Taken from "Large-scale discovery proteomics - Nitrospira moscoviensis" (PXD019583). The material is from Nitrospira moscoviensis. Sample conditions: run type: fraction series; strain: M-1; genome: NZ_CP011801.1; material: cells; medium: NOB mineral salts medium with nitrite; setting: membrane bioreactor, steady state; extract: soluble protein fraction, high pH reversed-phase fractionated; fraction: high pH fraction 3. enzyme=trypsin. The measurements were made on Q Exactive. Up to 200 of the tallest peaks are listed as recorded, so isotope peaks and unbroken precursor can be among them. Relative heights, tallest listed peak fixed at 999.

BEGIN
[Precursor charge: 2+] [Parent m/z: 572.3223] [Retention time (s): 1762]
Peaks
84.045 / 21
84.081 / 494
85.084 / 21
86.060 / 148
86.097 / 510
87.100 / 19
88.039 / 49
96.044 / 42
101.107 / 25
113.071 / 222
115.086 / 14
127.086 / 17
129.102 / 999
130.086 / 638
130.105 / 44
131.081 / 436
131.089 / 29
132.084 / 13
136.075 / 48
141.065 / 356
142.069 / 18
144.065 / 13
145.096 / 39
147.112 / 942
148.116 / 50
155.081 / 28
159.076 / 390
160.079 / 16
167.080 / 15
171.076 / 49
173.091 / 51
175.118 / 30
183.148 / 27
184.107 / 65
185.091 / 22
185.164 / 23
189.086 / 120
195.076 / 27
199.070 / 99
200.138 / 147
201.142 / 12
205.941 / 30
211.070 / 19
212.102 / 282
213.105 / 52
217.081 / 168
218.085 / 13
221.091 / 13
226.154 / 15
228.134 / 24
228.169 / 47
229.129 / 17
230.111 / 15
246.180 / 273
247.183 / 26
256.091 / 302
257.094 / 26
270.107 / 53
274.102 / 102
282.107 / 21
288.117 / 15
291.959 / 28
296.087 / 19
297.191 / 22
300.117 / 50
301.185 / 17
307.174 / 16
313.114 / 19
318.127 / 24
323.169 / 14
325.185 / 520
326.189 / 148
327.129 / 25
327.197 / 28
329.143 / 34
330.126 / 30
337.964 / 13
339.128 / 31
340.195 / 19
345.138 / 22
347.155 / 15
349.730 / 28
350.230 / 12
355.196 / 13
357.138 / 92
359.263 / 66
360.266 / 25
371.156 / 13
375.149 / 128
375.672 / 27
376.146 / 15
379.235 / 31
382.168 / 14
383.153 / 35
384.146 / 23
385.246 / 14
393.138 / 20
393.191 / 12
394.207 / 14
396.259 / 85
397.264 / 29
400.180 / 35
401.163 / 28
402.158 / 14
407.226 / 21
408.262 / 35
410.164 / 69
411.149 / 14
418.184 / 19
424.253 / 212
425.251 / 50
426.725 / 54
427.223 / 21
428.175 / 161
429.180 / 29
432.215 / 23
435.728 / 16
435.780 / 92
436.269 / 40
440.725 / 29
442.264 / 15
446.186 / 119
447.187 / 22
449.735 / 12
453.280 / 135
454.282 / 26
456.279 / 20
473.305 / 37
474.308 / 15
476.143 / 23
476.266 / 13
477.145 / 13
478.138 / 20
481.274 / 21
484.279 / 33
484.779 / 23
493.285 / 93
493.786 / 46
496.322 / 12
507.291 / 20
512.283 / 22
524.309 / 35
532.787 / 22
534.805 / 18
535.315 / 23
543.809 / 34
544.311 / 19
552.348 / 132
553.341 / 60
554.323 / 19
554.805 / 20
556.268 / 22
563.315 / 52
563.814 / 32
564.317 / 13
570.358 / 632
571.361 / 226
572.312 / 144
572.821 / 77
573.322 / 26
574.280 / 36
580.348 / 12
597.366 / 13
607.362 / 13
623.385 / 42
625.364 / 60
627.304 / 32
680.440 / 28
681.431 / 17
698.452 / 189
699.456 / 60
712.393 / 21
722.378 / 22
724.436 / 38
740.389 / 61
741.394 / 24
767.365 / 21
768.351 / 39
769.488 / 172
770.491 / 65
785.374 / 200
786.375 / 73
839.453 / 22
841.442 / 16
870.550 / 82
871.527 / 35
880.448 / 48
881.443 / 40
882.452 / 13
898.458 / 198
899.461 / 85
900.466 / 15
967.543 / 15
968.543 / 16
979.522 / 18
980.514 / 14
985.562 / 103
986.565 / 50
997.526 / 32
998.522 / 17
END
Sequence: GTDTAKPNLVK
Probability correct: 99%
Formula: C49H86N14O17; Precursor mass error: +0.4 ppm; Bonds covered: 10 of 10; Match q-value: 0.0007; Source protein: Uncharacterized protein (NITMOv2_1768, A0A0K2GB67); Residues: 235-245; Termini: one end was not made by the enzyme; Stretches of unproven order: none
Fragment assignments: K-NH3 immonium 84.081, K-NH3 immonium iso1 85.084, L/I immonium 86.097, L/I immonium iso1 87.100, D immonium 88.039, K immonium 101.107, y1-H2O 129.102, y1-NH3 130.086, y1-H2O iso1 130.105, a2 131.081, y1-NH3 iso1 131.089, a2 iso1 132.084, b2-H2O 141.065, b2-H2O iso1 142.069, internal TA-CO 145.096, y1 147.112, y1 iso1 148.116, internal TA-H2O 155.081, b2 159.076, b2 iso1 160.079, internal TA 173.091, internal PN-CO 184.107, internal TD-CO 189.086, internal TD-H2O 199.070, internal AK 200.138, internal AK iso1 201.142, internal PN 212.102, internal PN iso1 213.105, internal TD 217.081, internal TD iso1 218.085, internal KP 226.154, internal NL 228.134, y2-H2O 228.169, y2 246.180, y2 iso1 247.183, b3-H2O 256.091, b3-H2O iso1 257.094, internal DTA-H2O 270.107, b3 274.102, internal DTA 288.117, internal AKP 297.191, internal TDT-H2O 300.117, internal TAK 301.185, internal TDT 318.127, internal PNL 325.185, internal PNL iso1 326.189, internal KPN 340.195, a4 347.155, y6++ 349.730, y6++ iso1 350.230, b4-H2O 357.138, y3 359.263, y3 iso1 360.266, b4 375.149, y7++ 385.246, b8++ 393.191, internal PNLV 424.253, b5-H2O 428.175, b5-H2O iso1 429.180, b9-H2O++ 440.725, b5 446.186, b5 iso1 447.187, b9++ 449.735, internal KPNL 453.280, internal KPNL iso1 454.282, y4-NH3 456.279, y4 473.305, y4 iso1 474.308, y9-H2O++ 484.279, y9-H2O++ iso1 484.779, y9++ 493.285, y9++ iso1 493.786, y10-H2O++ 534.805, y10++ 543.809, y10++ iso1 544.311, b6-H2O 556.268, precursor-H2O++ 563.315, precursor-H2O++ iso1 563.814, precursor-H2O++ iso2 564.317, y5 570.358, y5 iso1 571.361, b6 574.280, y6-NH3 681.431, y6 698.452, y6 iso1 699.456, b8-H2O 767.365, b8-NH3 768.351, y7 769.488, y7 iso1 770.491, b8 785.374, b8 iso1 786.375, b9-H2O 880.448, b9 898.458, b9 iso1 899.461, b9 iso2 900.466, y9-NH3 968.543, b10-H2O 979.522, y9 985.562, y9 iso1 986.565, b10 997.526, b10 iso1 998.522